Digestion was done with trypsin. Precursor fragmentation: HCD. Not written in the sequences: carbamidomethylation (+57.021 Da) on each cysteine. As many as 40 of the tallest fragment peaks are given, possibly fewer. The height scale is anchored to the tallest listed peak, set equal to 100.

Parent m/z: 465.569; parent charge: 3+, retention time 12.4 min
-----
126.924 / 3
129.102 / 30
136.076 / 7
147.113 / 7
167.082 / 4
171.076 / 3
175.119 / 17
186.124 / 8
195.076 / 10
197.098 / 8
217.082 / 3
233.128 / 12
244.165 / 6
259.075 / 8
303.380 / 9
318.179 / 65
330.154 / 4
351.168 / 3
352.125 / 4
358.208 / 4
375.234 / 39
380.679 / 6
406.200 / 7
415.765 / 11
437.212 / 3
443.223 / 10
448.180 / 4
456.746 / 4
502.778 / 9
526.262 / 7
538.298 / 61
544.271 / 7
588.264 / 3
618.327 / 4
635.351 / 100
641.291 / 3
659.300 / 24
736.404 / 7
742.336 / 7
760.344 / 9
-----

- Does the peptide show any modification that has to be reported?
  No reportable modification.

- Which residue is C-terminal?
  Arginine (R).

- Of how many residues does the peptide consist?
  13 residues long.

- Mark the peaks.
  175.119: y1 +R
375.234: y3 +SL
538.298: y4 +Y
635.351: y5 +P
318.179: y5^2+
736.404: y6 +T
443.223: b5
544.271: b6 +T
659.300: b7 +D
330.154: b7^2+
760.344: b8 +T
380.679: b8^2+
358.208: y3-NH3
618.327: y5-NH3
526.262: b6-H2O
641.291: b7-H2O
742.336: b8-H2O
186.124: int GK
217.082: int TD
136.076: imm. Y

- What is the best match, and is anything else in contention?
  AGKGETDTPYSLR, probability 99%

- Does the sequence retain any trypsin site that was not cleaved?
  The sequence shows 1: after K3.

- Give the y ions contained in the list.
  y1, y3, y4, y5 and y6.

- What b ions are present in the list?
  b5, b6, b7 and b8.

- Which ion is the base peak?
  The peak at m/z 635.351 is y5: the last 5 residues (PYSLR), charge 1+.